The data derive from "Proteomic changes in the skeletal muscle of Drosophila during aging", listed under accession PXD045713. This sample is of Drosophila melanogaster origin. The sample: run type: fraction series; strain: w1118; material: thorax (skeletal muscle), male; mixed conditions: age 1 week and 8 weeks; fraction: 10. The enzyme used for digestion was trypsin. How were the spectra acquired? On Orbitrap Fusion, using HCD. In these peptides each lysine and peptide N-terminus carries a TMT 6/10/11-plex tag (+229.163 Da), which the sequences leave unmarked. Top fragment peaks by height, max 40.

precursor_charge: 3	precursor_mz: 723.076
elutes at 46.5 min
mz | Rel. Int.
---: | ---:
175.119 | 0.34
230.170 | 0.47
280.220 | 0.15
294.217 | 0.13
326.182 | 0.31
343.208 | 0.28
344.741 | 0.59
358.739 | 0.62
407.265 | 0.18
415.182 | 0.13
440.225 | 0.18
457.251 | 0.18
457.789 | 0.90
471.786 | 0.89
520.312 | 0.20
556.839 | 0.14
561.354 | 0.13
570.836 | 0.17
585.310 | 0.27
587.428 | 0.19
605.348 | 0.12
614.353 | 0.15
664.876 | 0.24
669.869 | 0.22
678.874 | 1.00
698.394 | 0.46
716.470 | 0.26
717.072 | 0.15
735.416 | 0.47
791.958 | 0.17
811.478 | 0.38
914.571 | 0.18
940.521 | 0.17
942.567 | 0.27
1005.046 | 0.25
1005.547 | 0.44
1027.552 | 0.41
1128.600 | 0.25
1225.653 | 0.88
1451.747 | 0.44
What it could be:
1) KEPEPTSEILQNPAR | 99%
Modifications: only the fixed ones
Explained intensity: 79%
Protein match: 26S proteasome non-ATPase regulatory subunit 1 (Rpn2, Q9V3P6)
Residues: 936-950
Organism: Drosophila melanogaster
Neutral mass: 2166.206 Da
Stretches of unproven order: P13-A14
Assignments: y1 = 175.119; tag ion = 230.170; b1 2+ = 294.217; y3-NH3 = 326.182; y3 = 343.208; b2 2+ = 358.739; b3 2+ = 407.265; int. EPTS = 415.182; y4-NH3 = 440.225; y4 = 457.251; b4 2+ = 471.786; b5 2+ = 520.312; b6 2+ = 570.836; y5 = 585.310; b1 = 587.428; b7-H2O 2+ = 605.348; b7 2+ = 614.353; b8-H2O 2+ = 669.869; b8 2+ = 678.874; y6 = 698.394; b2 = 716.470; parent-H2O 3+ = 717.072; b9 2+ = 735.416; b10 2+ = 791.958; y7 = 811.478; a4 = 914.571; y8 = 940.521; b4 = 942.567; y9 = 1027.552; y10 = 1128.600; y11 = 1225.653; y13 = 1451.747